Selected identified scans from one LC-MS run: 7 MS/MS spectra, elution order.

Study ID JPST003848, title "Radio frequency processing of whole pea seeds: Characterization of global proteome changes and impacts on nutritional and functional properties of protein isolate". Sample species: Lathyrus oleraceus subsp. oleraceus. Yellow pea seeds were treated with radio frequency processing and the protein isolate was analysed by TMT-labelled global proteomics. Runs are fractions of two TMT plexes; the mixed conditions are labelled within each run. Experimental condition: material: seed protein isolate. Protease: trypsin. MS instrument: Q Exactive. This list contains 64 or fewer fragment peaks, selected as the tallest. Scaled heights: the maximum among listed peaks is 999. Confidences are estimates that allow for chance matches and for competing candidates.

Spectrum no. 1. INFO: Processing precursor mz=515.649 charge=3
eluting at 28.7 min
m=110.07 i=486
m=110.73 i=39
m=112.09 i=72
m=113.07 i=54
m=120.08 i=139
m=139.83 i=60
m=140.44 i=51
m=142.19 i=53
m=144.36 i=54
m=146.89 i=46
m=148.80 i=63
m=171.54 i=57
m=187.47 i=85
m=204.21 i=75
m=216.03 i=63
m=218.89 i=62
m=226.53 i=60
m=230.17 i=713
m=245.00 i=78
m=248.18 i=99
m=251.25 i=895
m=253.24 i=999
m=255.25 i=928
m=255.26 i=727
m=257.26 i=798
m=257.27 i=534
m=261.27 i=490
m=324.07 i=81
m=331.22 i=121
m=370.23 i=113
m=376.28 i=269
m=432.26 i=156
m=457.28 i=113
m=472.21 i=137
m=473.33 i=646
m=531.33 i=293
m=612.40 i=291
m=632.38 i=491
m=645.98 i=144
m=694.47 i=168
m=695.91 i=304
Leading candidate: [+229.1629]-TTVTFHRPK[+229.1629]
Confidence in the match: confident, 99%
Annotated peaks: y1 (376.28); y2 (473.33); y5++ (457.28); b1 (331.22); b2 (432.26); b3 (531.33); b4 (632.38); y3-NH3 (612.40); immonium H (110.07); immonium R-NH3 (112.09); immonium F (120.08); whole tag (230.17)

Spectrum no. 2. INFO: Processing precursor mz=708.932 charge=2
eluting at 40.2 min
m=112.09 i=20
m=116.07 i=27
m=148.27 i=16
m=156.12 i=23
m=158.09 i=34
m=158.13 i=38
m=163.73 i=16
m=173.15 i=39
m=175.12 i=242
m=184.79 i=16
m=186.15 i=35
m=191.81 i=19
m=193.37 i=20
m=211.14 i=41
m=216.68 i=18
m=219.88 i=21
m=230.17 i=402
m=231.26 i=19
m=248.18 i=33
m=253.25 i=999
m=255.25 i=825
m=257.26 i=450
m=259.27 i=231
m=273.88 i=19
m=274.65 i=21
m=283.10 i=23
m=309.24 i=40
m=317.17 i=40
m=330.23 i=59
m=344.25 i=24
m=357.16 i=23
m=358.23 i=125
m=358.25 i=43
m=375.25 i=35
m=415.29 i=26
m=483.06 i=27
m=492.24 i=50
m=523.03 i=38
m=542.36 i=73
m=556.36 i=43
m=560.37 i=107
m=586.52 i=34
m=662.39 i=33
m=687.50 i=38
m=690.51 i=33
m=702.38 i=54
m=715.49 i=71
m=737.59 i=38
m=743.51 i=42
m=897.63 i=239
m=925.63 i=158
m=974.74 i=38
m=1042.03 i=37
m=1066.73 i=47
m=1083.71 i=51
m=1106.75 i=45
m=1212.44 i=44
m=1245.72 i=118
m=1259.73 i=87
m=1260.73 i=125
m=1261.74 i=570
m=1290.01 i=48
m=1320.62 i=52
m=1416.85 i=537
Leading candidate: [+229.1629]-QK[+229.1629]PIWMR
Confidence in the match: fairly confident, 90%
Annotated peaks: y1 (175.12); y3 (492.24); y5 (702.38); b1 (358.23); b2 (715.49); b4 (925.63); b5++ (556.36); y1-NH3 (158.09); a1 (330.23); a2 (687.50); a4 (897.63); precursor (1416.85); immonium R-NH3 (112.09); whole tag (230.17)

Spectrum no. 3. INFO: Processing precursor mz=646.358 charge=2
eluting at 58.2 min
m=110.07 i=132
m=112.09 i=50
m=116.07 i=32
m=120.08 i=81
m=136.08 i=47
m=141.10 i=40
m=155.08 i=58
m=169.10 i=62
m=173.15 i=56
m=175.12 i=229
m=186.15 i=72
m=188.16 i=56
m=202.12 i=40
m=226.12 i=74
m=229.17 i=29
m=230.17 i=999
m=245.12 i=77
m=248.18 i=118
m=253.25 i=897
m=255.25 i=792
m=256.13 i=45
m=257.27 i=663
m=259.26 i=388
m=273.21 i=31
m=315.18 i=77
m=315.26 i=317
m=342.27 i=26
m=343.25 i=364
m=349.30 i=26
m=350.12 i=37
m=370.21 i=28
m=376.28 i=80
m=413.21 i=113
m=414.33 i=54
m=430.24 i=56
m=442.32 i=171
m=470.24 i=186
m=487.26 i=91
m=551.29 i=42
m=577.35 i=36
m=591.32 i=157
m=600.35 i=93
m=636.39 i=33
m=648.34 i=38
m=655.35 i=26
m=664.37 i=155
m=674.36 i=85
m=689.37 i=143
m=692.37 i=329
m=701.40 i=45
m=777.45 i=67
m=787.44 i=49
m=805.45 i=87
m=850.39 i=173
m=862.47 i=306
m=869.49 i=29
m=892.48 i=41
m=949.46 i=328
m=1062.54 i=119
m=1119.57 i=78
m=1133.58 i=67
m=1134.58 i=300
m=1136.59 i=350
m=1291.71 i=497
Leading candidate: [+229.1629]-IVC[+45.9877]TLGPASR
Confidence in the match: fairly confident, 90%
Annotated peaks: y1 (175.12); y4 (430.24); y5 (487.26); y6 (600.35); y7 (701.40); y8 (850.39); y9 (949.46); b1 (343.25); b2 (442.32); b3 (591.32); b4 (692.37); b5 (805.45); b6 (862.47); y2-NH3 (245.12); y3-H2O (315.18); y4-NH3 (413.21); y5-NH3 (470.24); b4-H2O (674.36); b5-H2O (787.44); a1 (315.26); a2 (414.33); a4 (664.37); a5 (777.45); precursor (1291.71); int(GPA) (226.12); int(PAS) (256.13); int(VC[+45.9877]T) (350.12); immonium R-NH3 (112.09); whole tag (230.17)

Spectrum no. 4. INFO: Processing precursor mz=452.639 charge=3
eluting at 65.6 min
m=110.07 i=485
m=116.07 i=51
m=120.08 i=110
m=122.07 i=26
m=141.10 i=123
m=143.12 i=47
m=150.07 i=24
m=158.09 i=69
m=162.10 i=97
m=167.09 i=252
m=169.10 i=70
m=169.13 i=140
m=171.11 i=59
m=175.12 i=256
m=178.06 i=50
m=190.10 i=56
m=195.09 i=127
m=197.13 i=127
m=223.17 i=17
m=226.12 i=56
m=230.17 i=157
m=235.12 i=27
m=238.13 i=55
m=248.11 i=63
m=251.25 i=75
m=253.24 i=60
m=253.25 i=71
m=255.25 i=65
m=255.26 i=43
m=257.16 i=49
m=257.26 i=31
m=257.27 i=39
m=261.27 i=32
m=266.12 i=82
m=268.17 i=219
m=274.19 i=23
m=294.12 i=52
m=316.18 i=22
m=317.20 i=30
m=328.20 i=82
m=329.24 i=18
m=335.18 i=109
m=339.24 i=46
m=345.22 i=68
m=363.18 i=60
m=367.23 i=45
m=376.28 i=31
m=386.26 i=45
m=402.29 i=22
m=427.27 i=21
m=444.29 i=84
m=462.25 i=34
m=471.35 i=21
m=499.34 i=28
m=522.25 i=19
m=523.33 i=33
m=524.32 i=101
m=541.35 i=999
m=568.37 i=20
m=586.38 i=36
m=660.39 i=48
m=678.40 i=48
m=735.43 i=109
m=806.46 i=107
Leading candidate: [+229.1629]-VGLSLALK[+229.1629]P
Confidence in the match: fairly confident, 90%
Annotated peaks: y1 (116.07); b1 (329.24); b2 (386.26); b3 (499.34); b4 (586.38); b4-H2O (568.37); a3 (471.35); whole tag (230.17)

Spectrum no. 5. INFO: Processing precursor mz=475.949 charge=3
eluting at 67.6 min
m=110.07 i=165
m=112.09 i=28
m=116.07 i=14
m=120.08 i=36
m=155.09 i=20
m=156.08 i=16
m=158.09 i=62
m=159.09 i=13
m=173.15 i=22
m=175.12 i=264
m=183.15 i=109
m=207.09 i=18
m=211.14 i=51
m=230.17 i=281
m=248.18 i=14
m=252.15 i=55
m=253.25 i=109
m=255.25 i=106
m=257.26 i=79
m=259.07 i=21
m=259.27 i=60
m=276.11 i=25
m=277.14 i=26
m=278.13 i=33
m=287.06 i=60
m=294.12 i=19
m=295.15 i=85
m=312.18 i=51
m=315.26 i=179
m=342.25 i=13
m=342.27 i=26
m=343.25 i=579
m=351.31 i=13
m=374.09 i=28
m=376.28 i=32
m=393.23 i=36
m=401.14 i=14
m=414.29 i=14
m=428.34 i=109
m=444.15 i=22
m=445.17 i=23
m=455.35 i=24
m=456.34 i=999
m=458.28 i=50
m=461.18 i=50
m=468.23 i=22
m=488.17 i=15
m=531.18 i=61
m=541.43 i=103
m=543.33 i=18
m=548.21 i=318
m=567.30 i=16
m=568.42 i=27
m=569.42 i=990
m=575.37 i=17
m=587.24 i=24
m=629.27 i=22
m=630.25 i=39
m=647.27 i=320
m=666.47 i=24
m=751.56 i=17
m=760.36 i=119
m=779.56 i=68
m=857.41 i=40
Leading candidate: [+229.1629]-LLLPLVSC[+45.9877]HR
Confidence in the match: fairly confident, 90%
Annotated peaks: y1 (175.12); y2 (312.18); y3 (461.18); y4 (548.21); y5 (647.27); y6 (760.36); y7 (857.41); b1 (343.25); b2 (456.34); b3 (569.42); b4 (666.47); b5 (779.56); y1-NH3 (158.09); y2-NH3 (295.15); y3-NH3 (444.15); y4-NH3 (531.18); y5-H2O (629.27); y5-NH3 (630.25); a1 (315.26); a2 (428.34); a3 (541.43); a5 (751.56); int(LP-CO) (183.15); int(LP) (211.14); int(C[+45.9877]H-CO) (259.07); int(C[+45.9877]H) (287.06); int(SC[+45.9877]H) (374.09); immonium H (110.07); immonium R-NH3 (112.09); whole tag (230.17)

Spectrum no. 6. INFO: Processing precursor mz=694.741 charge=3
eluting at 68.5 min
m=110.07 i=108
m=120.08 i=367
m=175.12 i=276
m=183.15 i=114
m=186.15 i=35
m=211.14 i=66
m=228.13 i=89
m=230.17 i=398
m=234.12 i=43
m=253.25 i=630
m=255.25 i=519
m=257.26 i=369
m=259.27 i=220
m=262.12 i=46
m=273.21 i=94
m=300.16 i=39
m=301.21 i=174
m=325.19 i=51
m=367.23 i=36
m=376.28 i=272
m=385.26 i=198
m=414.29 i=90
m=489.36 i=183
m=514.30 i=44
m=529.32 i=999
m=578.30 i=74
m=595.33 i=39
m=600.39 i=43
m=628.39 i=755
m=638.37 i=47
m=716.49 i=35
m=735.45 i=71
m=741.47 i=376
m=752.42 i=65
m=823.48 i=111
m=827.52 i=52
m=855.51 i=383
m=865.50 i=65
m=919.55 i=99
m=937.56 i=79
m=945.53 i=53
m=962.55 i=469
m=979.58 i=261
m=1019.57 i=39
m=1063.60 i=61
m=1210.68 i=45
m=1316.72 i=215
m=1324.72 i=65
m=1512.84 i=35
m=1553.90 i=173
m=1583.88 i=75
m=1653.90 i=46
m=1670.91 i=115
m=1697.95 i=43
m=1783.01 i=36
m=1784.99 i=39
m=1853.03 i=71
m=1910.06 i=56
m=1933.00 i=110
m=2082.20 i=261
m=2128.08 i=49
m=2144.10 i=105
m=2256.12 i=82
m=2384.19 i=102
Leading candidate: [+229.1629]-ALDVLNFTPLNNRPIR
Confidence in the match: confident, 99%
Annotated peaks: y1 (175.12); y3 (385.26); y8 (979.58); y13 (1553.90); b1 (301.21); b2 (414.29); b3 (529.32); b4 (628.39); b5 (741.47); b6 (855.51); b13 (1697.95); y5-NH3 (638.37); y6-NH3 (752.42); y7-NH3 (865.50); y8-NH3 (962.55); y9-NH3 (1063.60); y10-NH3 (1210.68); y11-NH3 (1324.72); a1 (273.21); a4 (600.39); a6 (827.52); precursor (2082.20); int(PL-CO) (183.15); int(PL) (211.14); int(LN) (228.13); int(NF-CO) (234.12); int(NF) (262.12); int(PLN) (325.19); int(PLNNR) (595.33); immonium F (120.08); whole tag (230.17)

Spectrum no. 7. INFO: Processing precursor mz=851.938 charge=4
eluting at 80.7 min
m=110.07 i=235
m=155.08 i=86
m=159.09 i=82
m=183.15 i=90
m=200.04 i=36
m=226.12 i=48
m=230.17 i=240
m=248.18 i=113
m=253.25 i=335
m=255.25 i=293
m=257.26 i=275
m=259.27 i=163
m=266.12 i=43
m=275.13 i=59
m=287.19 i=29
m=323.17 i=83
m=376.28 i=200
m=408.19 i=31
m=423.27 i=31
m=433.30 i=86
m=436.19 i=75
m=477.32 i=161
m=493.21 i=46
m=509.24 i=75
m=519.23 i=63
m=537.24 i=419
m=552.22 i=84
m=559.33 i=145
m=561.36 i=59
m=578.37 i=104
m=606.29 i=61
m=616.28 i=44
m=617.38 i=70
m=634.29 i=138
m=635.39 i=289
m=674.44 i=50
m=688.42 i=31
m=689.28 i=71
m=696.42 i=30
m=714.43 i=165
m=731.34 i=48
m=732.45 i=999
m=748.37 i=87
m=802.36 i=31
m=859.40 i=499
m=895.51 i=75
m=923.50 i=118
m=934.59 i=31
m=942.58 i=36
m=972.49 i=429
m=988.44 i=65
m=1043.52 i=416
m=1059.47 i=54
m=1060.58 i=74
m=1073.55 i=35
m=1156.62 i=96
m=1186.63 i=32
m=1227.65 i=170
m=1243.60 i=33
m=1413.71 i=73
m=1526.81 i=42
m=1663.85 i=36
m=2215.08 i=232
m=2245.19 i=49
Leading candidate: [+229.1629]-GC[+45.9877]TPPQLALAWLHHQGNDVC[+45.9877]PIPGTTK[+229.1629]
Confidence in the match: fairly confident, 90%
Annotated peaks: y1 (376.28); y2 (477.32); y3 (578.37); y4 (635.39); y5 (732.45); y6++ (423.27); y7 (942.58); b1 (287.19); b2 (436.19); b3 (537.24); b4 (634.29); b5 (731.34); b6 (859.40); b7 (972.49); b8 (1043.52); b9 (1156.62); b10 (1227.65); b11 (1413.71); b12 (1526.81); b13 (1663.85); b18 (2215.08); y4-H2O (617.38); y5-H2O (714.43); b3-H2O (519.23); b4-H2O (616.28); a2 (408.19); a3 (509.24); a4 (606.29); int(PG) (155.08); int(PQ) (226.12); int(HQ) (266.12); int(HH) (275.13); int(PPQ) (323.17); immonium H (110.07); immonium W (159.09); whole tag (230.17)